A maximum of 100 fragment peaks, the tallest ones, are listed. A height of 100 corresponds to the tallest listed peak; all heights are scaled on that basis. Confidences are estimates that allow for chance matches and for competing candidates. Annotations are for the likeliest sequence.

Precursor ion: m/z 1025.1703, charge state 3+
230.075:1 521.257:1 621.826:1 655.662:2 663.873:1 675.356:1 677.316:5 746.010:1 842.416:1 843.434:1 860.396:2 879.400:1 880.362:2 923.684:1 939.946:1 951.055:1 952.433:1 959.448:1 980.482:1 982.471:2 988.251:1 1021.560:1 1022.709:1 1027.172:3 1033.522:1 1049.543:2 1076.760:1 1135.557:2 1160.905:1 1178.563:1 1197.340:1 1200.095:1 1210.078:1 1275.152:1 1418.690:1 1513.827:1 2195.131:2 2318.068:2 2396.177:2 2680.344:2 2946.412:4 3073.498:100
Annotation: 677.316 [y7] | 860.396 [y17++] | 952.433 [y19++ +AL] | 2318.068 [y23] | 1210.078 [y24++ +T] | 982.471 [y28+++] | 843.434 [b7] | 2195.131 [b20] | 3073.498 [p]
Proposed peptides:
- KHEFLTSVLDALSTDMVHAVSDPSSSSGR: 0.90
Share of listed intensity explained: 71%
Cleavages seen: 8 of 28
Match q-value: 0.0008
Organism: Mus musculus
Measured neutral mass: 3072.489 Da
Order not fixed by the main ion series: H2-L5, V8-D10, A11-L12, S13-V20, S21-D22, P23-R29

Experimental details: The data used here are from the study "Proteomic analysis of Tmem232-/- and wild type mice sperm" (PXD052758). Species of origin: Mus musculus. Conditions of this sample: material: sperm from caudal epididymis; time: 8 weeks old; multiplexed genotypes: Tmem232 knockout and wild type. The protease used was trypsin. The mass spectrometer used for acquisition was timsTOF Pro. The peak lists were processed by MaxQuant, which moves fragments of known charge to their 1+ m/z.